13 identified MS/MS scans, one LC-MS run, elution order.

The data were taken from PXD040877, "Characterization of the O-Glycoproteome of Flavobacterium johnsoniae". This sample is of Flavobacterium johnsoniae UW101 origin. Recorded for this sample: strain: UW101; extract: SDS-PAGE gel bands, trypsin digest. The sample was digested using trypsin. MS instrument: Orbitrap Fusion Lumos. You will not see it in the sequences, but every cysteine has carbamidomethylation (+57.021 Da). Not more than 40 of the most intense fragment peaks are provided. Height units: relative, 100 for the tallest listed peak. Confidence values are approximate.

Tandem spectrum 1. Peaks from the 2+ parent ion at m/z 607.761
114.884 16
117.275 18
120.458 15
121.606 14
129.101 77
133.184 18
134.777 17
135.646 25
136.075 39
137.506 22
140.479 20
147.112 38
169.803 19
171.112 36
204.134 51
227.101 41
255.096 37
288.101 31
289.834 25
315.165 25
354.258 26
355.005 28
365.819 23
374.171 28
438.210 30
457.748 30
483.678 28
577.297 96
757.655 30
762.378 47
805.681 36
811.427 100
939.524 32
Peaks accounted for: y1 147.112 | y2 204.134 | y5 577.297 | y7 762.378 | y1-H2O 129.101 | y3-H2O 315.165 | b3-H2O 288.101 | int(PFE) 374.171
First choice: GTM[+15.9949]M[+15.9949]GQPFEGK
Assignment confidence: 90%
PTMs: oxidation on M3 and oxidation on M4 | Formula: C50H79N13O18S2 | Intensity explained: 35% | Taxon: Flavobacterium johnsoniae | Residues the ladder does not order: G1-M4, G5-Q6, P7-E9

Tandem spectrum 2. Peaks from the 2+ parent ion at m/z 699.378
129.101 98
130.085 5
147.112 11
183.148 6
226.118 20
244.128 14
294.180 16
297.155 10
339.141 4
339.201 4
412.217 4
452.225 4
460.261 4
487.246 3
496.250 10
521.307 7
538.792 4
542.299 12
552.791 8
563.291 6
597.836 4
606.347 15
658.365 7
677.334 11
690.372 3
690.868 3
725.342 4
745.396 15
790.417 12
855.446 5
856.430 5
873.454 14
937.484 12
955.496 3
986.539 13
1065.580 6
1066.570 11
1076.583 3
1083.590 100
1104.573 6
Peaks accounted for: y1 147.112 | y2 294.180 | y4 521.307 | y5 658.365 | y6 745.396 | y7 873.454 | y8 986.539 | y9 1083.590 | y9++ 542.299 | y10++ 606.347 | b4 412.217 | b9++ 496.250 | b10 1104.573 | b10++ 552.791 | y1-H2O 129.101 | y1-NH3 130.085 | y7-H2O 855.446 | y7-NH3 856.430 | y9-H2O 1065.580 | y9-NH3 1066.570 | y10-NH3++ 597.836 | b3-H2O 297.155 | b9-H2O++ 487.246 | a10 1076.583 | prec-H2O++ 690.372 | prec-NH3++ 690.868 | int(DK) 244.128 | int(SHN) 339.141 | int(PIQ) 339.201 | int(SHNL) 452.225 | int(PIQSH) 563.291 | int(PIQSHN) 677.334
First choice: ADKPIQSHNLFK
Assignment confidence: 99%
PTMs: none | Formula: C63H100N18O18 | Intensity explained: 87% | Taxon: Flavobacterium johnsoniae | Residues the ladder does not order: A1-D2

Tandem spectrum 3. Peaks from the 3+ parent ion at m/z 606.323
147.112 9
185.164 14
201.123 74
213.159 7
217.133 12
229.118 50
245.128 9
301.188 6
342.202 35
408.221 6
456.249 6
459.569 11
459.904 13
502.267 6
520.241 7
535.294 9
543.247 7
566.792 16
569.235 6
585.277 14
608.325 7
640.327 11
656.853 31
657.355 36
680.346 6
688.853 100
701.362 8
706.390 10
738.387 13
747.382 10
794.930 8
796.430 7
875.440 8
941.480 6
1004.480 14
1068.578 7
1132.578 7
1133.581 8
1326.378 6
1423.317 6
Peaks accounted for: y1 147.112 | y4 520.241 | y6 747.382 | y7 875.440 | y8 1004.480 | y9 1132.578 | y9++ 566.792 | y10++ 640.327 | y11++ 688.853 | y12++ 738.387 | y13++ 794.930 | b2 229.118 | b3 342.202 | y9-CH4SO 1068.578 | y10-CH4SO++ 608.325 | y11-CH4SO++ 656.853 | y11-NH3++ 680.346 | y12-CH4SO++ 706.390 | a2 201.123 | int(LV-CO) 185.164 | int(LV) 213.159 | int(PF-CO) 217.133 | int(PF) 245.128 | int(PFKE) 502.267 | int(PFKEQA) 701.362 | y11-CH4SO++ M+1 657.355 | y9 M+1 1133.581
First choice: DILVPFKEQARPM[+15.9949]EK
Assignment confidence: 99%
PTMs: oxidation on M13 | Formula: C81H133N21O24S | Intensity explained: 84% | Taxon: Flavobacterium johnsoniae | Residues the ladder does not order: D1-I2, A10-R11, P12-E14

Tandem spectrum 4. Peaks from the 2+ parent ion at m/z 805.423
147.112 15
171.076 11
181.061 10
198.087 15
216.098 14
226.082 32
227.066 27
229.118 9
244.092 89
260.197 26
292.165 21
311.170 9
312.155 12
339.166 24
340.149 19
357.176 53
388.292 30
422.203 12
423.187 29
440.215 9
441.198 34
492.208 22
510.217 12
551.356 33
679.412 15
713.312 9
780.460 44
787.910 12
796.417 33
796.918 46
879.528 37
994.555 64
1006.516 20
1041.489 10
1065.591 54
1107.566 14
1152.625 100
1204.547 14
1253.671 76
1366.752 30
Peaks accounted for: y1 147.112 | y2 260.197 | y3 388.292 | y4 551.356 | y5 679.412 | y6 780.460 | y7 879.528 | y8 994.555 | y9 1065.591 | y10 1152.625 | y11 1253.671 | y12 1366.752 | b2 244.092 | b3 357.176 | b2-H2O 226.082 | b2-NH3 227.066 | b3-H2O 339.166 | b3-NH3 340.149 | b4-H2O 440.215 | b4-NH3 441.198 | b7-H2O 713.312 | b10-H2O 1041.489 | b11-H2O 1204.547 | a2 216.098 | prec-H2O++ 796.417 | prec-NH3++ 796.918 | int(DL) 229.118 | int(YK) 292.165
First choice: QDLTSADVTQYKIK
Assignment confidence: 99%
PTMs: none | Formula: C70H116N18O25 | Intensity explained: 84% | Taxon: Flavobacterium johnsoniae | Residues the ladder does not order: Q1-D2

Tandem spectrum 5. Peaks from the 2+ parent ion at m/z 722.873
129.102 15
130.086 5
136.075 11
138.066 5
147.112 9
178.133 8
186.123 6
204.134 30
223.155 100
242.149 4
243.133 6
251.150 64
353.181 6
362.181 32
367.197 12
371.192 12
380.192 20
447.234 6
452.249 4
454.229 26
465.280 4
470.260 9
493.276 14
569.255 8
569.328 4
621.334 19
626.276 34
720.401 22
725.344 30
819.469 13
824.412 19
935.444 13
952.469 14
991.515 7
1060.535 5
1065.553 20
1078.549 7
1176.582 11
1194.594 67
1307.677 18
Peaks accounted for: y1 147.112 | y2 204.134 | y3 367.197 | y4 454.229 | y5 569.255 | y6 626.276 | y7 725.344 | y8 824.412 | y9 952.469 | y10 1065.553 | y11 1194.594 | y12 1307.677 | b2 251.150 | b3 380.192 | b4 493.276 | b5 621.334 | b6 720.401 | b7 819.469 | b9 991.515 | b10 1078.549 | y1-H2O 129.102 | y1-NH3 130.086 | y2-H2O 186.123 | y9-NH3 935.444 | y11-H2O 1176.582 | b3-H2O 362.181 | b10-H2O 1060.535 | a2 223.155 | a4 465.280 | int(IQ) 242.149 | int(IE) 243.133 | int(EIQ-H2O) 353.181 | int(EIQ) 371.192 | int(EIQV) 470.260 | imm Y 136.075
First choice: HIEIQVVGDSYGK
Assignment confidence: 99%
PTMs: none | Formula: C64H101N17O21 | Intensity explained: 96% | Taxon: Flavobacterium johnsoniae | Residues the ladder does not order: none

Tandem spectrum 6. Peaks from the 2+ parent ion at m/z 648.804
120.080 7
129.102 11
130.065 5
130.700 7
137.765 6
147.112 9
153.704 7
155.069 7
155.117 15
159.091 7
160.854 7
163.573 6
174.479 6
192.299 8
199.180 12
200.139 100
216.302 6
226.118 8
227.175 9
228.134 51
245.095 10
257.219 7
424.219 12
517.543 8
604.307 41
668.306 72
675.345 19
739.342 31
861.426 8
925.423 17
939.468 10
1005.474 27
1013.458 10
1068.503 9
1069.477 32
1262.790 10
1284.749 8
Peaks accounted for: y1 147.112 | y4 424.219 | y6 668.306 | y7 739.342 | y8 925.423 | y10 1069.477 | b2 228.134 | y1-H2O 129.102 | y6-CH4SO 604.307 | y7-CH4SO 675.345 | y8-CH4SO 861.426 | y10-CH4SO 1005.474 | a2 200.139 | int(PM[+15.9949]) 245.095 | imm W 159.091
First choice: NLGSWAPM[+15.9949]YGGK
Assignment confidence: 99%
PTMs: oxidation on M8 | Formula: C58H85N15O17S | Intensity explained: 71% | Taxon: Flavobacterium johnsoniae | Residues the ladder does not order: N1-L2, G3-S4, P7-M8, Y9-G11

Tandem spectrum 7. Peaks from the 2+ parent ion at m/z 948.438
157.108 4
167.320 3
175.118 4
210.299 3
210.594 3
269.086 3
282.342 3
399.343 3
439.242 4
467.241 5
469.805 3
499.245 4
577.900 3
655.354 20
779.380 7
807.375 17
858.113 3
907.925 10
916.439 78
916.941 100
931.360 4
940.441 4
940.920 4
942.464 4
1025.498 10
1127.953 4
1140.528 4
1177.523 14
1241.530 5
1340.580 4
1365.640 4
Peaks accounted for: y1 175.118 | y5 655.354 | y8 942.464 | b3 467.241 | b6 807.375 | b10 1241.530 | y1-H2O 157.108 | y9-CH4SO 1025.498 | y10-CH4SO 1140.528 | y12-CH4SO 1365.640 | b10-CH4SO 1177.523 | b11-CH4SO 1340.580 | a3 439.242 | a6 779.380 | prec-CH4SO++ 916.439 | prec-CH4SO++ M+1 916.941
First choice: RYFPQDM[+15.9949]ATDYIGFR
Assignment confidence: 90%
PTMs: oxidation on M7 | Formula: C86H122N22O25S | Intensity explained: 83% | Taxon: Flavobacterium johnsoniae | Residues the ladder does not order: R1-F3, P4-D6, A8-D10, Y11-F14

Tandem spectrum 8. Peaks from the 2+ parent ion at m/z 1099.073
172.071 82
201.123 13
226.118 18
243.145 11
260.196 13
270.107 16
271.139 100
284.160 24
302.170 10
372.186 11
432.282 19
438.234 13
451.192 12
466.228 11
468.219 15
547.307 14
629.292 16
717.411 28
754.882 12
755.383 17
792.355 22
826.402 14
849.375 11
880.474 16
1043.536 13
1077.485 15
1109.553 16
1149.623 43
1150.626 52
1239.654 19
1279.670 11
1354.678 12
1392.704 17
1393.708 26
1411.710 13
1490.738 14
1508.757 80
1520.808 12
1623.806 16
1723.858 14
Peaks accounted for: y7 826.402 | y10 1149.623 | y12 1392.704 | y13 1520.808 | b3 302.170 | b3-H2O 284.160 | y10 M+1 1150.626 | y12 M+1 1393.708
First choice: TSIIFDKNEPIITNYATTR
Assignment confidence: 90%
PTMs: none | Formula: C98H157N25O32 | Intensity explained: 22% | Taxon: Flavobacterium johnsoniae | Residues the ladder does not order: T1-I3, I4-D6, N8-E9, P10-I12, T13-R19

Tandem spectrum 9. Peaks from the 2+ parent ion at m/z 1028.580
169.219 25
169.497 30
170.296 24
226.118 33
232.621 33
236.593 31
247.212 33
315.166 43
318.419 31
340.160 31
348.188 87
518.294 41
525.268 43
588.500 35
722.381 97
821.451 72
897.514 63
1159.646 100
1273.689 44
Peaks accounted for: y3 348.188 | y5 518.294 | y7 722.381 | y8 821.451 | y11 1159.646 | y12 1273.689 | b3 315.166 | b8 897.514 | b5-NH3 525.268 | int(PQ) 226.118 | int(NPQ) 340.160
First choice: ISNLNLKNPQIVGFGISNK
Assignment confidence: 90%
PTMs: none | Formula: C92H154N26O27 | Intensity explained: 73% | Taxon: Flavobacterium johnsoniae | Residues the ladder does not order: I1-N3, L4-K7, P9-I11, G13-F14, G15-I16, S17-K19

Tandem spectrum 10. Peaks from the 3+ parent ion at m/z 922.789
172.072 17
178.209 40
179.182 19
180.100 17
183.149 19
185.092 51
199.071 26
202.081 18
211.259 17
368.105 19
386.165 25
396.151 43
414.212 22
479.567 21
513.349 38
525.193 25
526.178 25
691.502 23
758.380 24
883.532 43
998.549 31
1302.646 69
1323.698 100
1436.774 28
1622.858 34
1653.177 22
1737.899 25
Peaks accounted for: y4 513.349 | y7 883.532 | y8 998.549 | y11 1323.698 | y12 1436.774 | y13 1622.858 | int(INW) 414.212
First choice: ETNSELENINWISTHDLQEPLRK
Assignment confidence: 90%
PTMs: none | Formula: C119H188N34O42 | Intensity explained: 35% | Residues the ladder does not order: E1-N10, S13-H15, L17-E19, P20-K23

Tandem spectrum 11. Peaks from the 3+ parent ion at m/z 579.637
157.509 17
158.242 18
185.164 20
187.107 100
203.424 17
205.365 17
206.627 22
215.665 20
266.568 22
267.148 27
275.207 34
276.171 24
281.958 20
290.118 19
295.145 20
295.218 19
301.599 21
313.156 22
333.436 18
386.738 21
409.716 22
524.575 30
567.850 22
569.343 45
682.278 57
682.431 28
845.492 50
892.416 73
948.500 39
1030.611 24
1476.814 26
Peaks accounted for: y2 275.207 | y4 569.343 | y5 682.431 | y6 845.492 | b6 682.278 | b8 892.416 | a2 187.107 | int(FF-CO) 267.148 | int(FK) 276.171 | int(FF) 295.145
First choice: DVQDHSPIYIFFKK
Assignment confidence: 90%
PTMs: none | Formula: C83H121N19O22 | Intensity explained: 50% | Taxon: Flavobacterium johnsoniae | Residues the ladder does not order: D1-S6, P7-I8

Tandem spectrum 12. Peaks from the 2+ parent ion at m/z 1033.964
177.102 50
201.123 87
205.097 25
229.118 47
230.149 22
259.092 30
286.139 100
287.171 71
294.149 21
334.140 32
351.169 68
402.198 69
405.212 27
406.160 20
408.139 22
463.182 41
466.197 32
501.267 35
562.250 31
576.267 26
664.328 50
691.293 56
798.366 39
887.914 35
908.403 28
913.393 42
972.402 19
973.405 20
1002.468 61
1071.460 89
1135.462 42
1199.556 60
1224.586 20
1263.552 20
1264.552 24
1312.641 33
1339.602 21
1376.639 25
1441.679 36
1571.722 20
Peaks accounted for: y2 294.149 | y3 351.169 | y4 466.197 | y8 972.402 | y9 1135.462 | y10 1263.552 | y11 1376.639 | b2 229.118 | b3 286.139 | b5 562.250 | b6 691.293 | b10 1224.586 | b11 1339.602 | y2-CH4SO 230.149 | y3-CH4SO 287.171 | y3-NH3 334.140 | y4-CH4SO 402.198 | y5-CH4SO 501.267 | y6-CH4SO 664.328 | y8-CH4SO 908.403 | y9-CH4SO 1071.460 | y10-CH4SO 1199.556 | y11-CH4SO 1312.641 | y12-CH4SO 1441.679 | a2 201.123 | int(FEE) 406.160 | int(YED) 408.139 | int(GFEE) 463.182 | y8 M+1 973.405 | y10 M+1 1264.552
First choice: DIGFEEIKYEDYVDGM[+15.9949]K
Assignment confidence: 99%
PTMs: oxidation on M16 | Formula: C92H135N19O33S | Intensity explained: 78% | Taxon: Flavobacterium johnsoniae | Residues the ladder does not order: D1-I2, F4-E5, Y12-V13, M16-K17

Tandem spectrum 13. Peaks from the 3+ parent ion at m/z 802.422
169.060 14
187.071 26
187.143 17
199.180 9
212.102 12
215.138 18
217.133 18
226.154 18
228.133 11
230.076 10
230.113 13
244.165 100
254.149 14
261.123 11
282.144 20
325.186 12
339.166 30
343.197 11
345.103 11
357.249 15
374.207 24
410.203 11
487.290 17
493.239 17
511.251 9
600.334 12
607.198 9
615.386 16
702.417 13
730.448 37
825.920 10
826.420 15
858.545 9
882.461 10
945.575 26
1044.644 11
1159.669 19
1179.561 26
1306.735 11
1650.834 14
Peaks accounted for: y2 244.165 | y3 357.249 | y6 730.448 | y7 858.545 | y8 945.575 | y9 1044.644 | y10 1159.669 | y11 1306.735 | y14 1650.834 | y14++ 825.920 | y15++ 882.461 | b2 187.071 | y2-H2O 226.154 | b2-H2O 169.060 | b3-H2O 282.144 | b4-H2O 339.166 | b5-H2O 410.203 | b6-H2O 511.251 | int(TL-CO) 187.143 | int(GAT-H2O) 212.102 | int(TL) 215.138 | int(IN) 228.133 | int(ND) 230.076 | int(GAT) 230.113 | int(PY) 261.123 | int(LGAT) 343.197 | int(NDD) 345.103 | int(PYL) 374.207 | int(PYLL) 487.290 | y14++ M+1 826.420
First choice: EGLGATLINDDFDVSKPYLLPK
Assignment confidence: 99%
PTMs: none | Formula: C110H173N25O35 | Intensity explained: 79% | Taxon: Flavobacterium johnsoniae | Residues the ladder does not order: E1-G2, L3-L7, N9-D11, P17-L19, P21-K22